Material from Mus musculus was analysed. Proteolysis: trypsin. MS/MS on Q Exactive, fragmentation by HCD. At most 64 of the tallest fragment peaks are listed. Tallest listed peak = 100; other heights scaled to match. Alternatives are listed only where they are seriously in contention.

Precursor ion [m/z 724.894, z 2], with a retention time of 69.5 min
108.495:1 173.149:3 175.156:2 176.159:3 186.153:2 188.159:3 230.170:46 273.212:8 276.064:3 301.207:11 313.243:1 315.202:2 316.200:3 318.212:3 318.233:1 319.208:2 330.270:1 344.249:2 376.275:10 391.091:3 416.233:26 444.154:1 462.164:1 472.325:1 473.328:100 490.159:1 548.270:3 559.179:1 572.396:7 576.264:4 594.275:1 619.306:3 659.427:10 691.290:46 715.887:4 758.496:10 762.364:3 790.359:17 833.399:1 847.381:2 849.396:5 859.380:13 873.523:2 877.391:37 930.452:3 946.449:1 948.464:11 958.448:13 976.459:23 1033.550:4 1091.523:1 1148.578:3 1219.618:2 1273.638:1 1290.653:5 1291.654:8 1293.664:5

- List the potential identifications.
  (+229.16)-ADC(+57.02)DVSVPK(+229.16) [confident, 99%]

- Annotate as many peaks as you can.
  376.275 → y1
473.328 → y2
572.396 → y3
659.427 → y4
758.496 → y5
873.523 → y6
1033.550 → y7
1148.578 → y8
301.207 → b1
416.233 → b2
576.264 → b3
691.290 → b4
790.359 → b5
877.391 → b6
976.459 → b7
859.380 → b6-H2O
958.448 → b7-H2O
273.212 → a1
548.270 → a3
762.364 → a5
849.396 → a6
948.464 → a7
715.887 → p-H2O++
276.064 → internal-DC(+57.02)
391.091 → internal-DC(+57.02)D
462.164 → internal-C(+57.02)DVS
490.159 → internal-DC(+57.02)DV
230.170 → cleaved tag